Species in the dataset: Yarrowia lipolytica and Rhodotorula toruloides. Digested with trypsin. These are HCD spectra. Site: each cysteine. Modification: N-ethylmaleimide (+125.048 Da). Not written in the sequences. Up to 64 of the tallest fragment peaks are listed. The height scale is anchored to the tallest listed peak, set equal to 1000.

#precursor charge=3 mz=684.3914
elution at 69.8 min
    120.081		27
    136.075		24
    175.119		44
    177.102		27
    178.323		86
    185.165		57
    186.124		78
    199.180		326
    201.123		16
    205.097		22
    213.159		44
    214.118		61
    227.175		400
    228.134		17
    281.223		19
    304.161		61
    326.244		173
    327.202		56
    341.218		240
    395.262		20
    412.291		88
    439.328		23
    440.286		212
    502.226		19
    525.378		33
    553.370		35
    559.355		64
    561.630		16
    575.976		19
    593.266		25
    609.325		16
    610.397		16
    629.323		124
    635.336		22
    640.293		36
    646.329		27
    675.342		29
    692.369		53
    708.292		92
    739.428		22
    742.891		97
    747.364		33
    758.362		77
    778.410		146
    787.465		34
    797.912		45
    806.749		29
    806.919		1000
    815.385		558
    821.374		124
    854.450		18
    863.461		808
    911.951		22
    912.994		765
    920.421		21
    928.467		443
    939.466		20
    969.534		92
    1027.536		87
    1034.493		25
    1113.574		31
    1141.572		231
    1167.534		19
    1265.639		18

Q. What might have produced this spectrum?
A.
* ILVLGATNRPNDIDSAILR [99%]

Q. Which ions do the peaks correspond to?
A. 175.119 is y1, 185.165 is LV-CO internal, 199.180 is a2, 213.159 is LV internal, 227.175 is b2, 326.244 is b3, 341.218 is VLGA internal, 439.328 is b4, 559.355 is y5, 575.976 is y16^3+, 692.369 is y12^2+, 742.891 is y13^2+, 778.410 is y14^2+, 787.465 is y7, 797.912 is y15-H2O^2+, 806.919 is y15^2+, 854.450 is y16-H2O^2+, 863.461 is y16^2+, 912.994 is y17^2+, 969.534 is y18^2+, 1113.574 is y10